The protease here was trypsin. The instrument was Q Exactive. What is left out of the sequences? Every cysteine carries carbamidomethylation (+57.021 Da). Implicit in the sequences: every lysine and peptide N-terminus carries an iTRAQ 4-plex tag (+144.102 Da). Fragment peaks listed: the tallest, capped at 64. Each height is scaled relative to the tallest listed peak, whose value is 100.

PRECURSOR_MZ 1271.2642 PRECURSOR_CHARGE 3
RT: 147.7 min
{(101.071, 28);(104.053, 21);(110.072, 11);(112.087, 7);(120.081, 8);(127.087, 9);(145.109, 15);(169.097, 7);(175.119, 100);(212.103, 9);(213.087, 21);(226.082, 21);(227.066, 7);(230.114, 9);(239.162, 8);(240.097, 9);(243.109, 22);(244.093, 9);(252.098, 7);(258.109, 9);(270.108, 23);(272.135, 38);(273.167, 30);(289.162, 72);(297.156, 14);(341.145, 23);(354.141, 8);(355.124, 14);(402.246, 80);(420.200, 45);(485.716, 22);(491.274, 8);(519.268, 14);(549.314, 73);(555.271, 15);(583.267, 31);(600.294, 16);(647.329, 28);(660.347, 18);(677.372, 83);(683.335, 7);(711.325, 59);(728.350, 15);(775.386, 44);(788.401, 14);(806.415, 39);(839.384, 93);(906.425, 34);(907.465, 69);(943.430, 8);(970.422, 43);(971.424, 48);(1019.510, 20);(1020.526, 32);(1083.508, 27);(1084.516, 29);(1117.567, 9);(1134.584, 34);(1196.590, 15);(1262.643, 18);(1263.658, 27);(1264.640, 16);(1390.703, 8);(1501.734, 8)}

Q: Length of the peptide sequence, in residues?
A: 31 amino acid residues.

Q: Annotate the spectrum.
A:
175.119: y1+ +R
289.162: y2+ +N
402.246: y3+ +L
549.314: y4+ +F
677.372: y5+ +Q
806.415: y6+ +E
907.465: y7+ +T
1134.584: y9+ +NL
1262.643: y10+ +Q
1390.703: y11+ +Q
273.167: b1+ +Q
420.200: b2+ +M(ox)
583.267: b3+ +Y
711.325: b4+ +Q
839.384: b5+ +Q
970.422: b6+ +M
1083.508: b7+ +L
1196.590: b8+ +L
272.135: y2-NH3+
660.347: y5-NH3+
788.401: y6-H2O+
1117.567: y9-NH3+
1501.734: y12-NH3+
943.430: y16-NH3++
519.268: b3-CH4SO+
647.329: b4-CH4SO+
775.386: b5-CH4SO+
906.425: b6-CH4SO+
1019.510: b7-CH4SO+
555.271: a3+
683.335: a4+
213.087: internal PD
230.114: internal QE-CO
240.097: internal QE-H2O
243.109: internal NQ
244.093: internal DQ
258.109: internal QE
270.108: internal DGP
341.145: internal PDQ
101.071: immonium Q
104.053: immonium M
112.087: immonium R-NH3
120.081: immonium F
145.109: tag ion
971.424: b6+ 13C
1084.516: b7+ 13C

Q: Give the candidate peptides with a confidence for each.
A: QM(ox)YQQMLLEGGVNQEDGPDQQQNLTEQFLNR - 0.99

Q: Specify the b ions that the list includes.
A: b1, b2, b3, b4, b5, b6, b7 and b8.

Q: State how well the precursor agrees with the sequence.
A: +0.2 ppm, based on a calculated m/z of 1271.2639.

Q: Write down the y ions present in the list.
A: y1, y2, y3, y4, y5, y6, y7, y9, y10 and y11.

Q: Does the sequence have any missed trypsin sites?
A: Zero missed sites.